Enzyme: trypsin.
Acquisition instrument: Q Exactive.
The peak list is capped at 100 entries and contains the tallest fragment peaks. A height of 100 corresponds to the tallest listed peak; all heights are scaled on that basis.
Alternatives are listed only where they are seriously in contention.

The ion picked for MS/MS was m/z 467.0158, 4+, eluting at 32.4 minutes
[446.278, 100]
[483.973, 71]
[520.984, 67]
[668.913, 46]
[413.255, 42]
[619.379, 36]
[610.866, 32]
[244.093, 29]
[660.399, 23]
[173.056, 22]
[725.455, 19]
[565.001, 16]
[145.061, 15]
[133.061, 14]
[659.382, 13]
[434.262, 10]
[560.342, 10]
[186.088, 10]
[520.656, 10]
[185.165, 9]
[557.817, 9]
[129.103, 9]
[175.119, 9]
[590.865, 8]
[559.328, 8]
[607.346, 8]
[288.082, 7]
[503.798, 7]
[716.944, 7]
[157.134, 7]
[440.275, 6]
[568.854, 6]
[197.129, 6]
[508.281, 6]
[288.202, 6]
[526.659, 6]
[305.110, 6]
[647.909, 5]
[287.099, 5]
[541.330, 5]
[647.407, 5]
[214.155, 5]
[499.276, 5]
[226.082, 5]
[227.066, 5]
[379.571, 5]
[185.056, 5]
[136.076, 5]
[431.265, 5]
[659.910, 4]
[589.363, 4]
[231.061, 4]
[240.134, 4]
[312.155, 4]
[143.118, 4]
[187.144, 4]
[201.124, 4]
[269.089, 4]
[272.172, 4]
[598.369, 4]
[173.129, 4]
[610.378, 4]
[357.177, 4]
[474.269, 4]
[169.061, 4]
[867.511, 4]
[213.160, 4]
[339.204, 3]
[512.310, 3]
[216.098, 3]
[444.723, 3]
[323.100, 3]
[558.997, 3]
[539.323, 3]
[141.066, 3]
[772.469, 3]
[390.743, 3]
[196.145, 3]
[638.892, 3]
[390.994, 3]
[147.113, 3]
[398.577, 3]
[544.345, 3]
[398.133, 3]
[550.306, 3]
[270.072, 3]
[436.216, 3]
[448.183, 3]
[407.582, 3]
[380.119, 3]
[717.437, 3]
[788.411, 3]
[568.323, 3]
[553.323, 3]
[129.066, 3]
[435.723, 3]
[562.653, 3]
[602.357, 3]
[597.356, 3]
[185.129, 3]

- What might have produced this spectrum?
  GDDQIVTIRPLAGTRPR (99%)

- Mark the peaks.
  129.066 (internal AG), 145.061 (a_2), 157.134 (internal LA-CO), 173.056 (b_2), 173.129 (internal VT-CO), 175.119 (y_1), 185.129 (internal LA), 185.165 (internal IV-CO), 201.124 (internal VT), 213.160 (internal IV), 216.098 (internal DQ-CO), 231.061 (internal DD), 244.093 (internal DQ), 270.072 (b_3-H2O), 272.172 (y_2), 288.082 (b_3), 339.204 (internal PLAG), 357.177 (internal DQI), 379.571 (y_10 3+), 398.133 (b_4-H2O), 413.255 (y_11 3+), 434.262 (y_8 2+), 446.278 (y_12 3+), 483.973 (y_13 3+), 503.798 (y_9-NH3 2+), 512.310 (y_9 2+), 526.659 (y_14 3+), 560.342 (y_10-NH3 2+), 565.001 (y_15 3+), 568.854 (y_10 2+), 610.378 (y_11-H2O 2+), 610.866 (y_11-NH3 2+), 619.379 (y_11 2+), 659.910 (y_12-H2O 2+), 660.399 (y_12-NH3 2+), 668.913 (y_12 2+), 716.944 (y_13-NH3 2+), 725.455 (y_13 2+), 867.511 (y_8)